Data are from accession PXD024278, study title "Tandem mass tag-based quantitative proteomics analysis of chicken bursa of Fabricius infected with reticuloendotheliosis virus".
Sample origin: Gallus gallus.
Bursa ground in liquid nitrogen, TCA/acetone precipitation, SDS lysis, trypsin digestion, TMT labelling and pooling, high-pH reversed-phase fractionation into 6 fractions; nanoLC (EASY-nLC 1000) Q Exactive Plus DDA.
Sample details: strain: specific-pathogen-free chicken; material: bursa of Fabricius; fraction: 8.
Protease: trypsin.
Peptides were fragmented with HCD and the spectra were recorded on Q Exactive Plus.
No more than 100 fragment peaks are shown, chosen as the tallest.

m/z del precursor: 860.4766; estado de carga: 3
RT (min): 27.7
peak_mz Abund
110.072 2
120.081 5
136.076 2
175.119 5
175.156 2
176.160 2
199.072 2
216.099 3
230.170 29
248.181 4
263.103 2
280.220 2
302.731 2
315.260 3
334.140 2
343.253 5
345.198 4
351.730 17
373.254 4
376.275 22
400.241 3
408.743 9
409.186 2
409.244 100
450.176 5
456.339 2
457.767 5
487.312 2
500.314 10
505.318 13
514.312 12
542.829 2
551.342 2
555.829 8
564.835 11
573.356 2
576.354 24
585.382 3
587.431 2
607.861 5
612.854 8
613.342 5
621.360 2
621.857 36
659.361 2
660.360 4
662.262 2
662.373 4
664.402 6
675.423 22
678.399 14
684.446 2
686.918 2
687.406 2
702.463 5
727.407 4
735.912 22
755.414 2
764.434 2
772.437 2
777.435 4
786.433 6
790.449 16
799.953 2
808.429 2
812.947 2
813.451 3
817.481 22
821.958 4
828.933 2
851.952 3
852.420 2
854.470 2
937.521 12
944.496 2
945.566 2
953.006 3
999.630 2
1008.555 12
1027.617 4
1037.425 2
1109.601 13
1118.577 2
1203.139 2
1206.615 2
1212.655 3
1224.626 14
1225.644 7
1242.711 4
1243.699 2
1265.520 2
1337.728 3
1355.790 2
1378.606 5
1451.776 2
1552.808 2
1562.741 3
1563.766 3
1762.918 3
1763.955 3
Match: [TMT6plex]-K[TMT6plex]DDPLTNLN[Deamidated]TAFDVAEK[TMT6plex], very strong
Modifications: a TMT 6/10/11-plex tag on the N-terminus, a TMT 6/10/11-plex tag on K1, deamidation on N9 and a TMT 6/10/11-plex tag on K17
Molecular formula: C106[13C]12H190N23[15N]3O37
Monoisotopic mass: 2578.4099 Da
Precursor error: -0.7 ppm
Bonds covered: 16 of 16
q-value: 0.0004
Stretches of unproven order: none
Peak assignments: 120.081 [imm(F)], 216.099 [internal-TN], 230.170 [whole tag], 263.103 [internal-FD], 334.140 [internal-AFD], 351.730 [b2(2+)], 376.275 [y1], 400.241 [b3-18(2+)], 409.244 [b3(2+)], 457.767 [b4(2+)], 487.312 [y2-18], 505.318 [y2], 514.312 [b5(2+)], 555.829 [b6-18(2+)], 564.835 [b6(2+)], 576.354 [y3], 587.431 [b1], 612.854 [b7-18(2+)], 613.342 [b7-17(2+)], 621.857 [b7(2+)], 660.360 [y10-18(2+)], 675.423 [y4], 678.399 [b8(2+)], 684.446 [b2-18], 727.407 [b9-17(2+)], 735.912 [b9(2+)], 772.437 [y5-18], 777.435 [b10-18(2+)], 786.433 [b10(2+)], 790.449 [y5], 812.947 [b11-18(2+)], 813.451 [b11-18(2+) M+1], 817.481 [b3], 821.958 [b11(2+)], 854.470 [p-18(3+)], 937.521 [y6], 944.496 [b13-17(2+)], 953.006 [b13(2+)], 1008.555 [y7], 1027.617 [b5], 1109.601 [y8], 1206.615 [y9-18], 1224.626 [y9], 1242.711 [b7], 1355.790 [b8], 1552.808 [y12]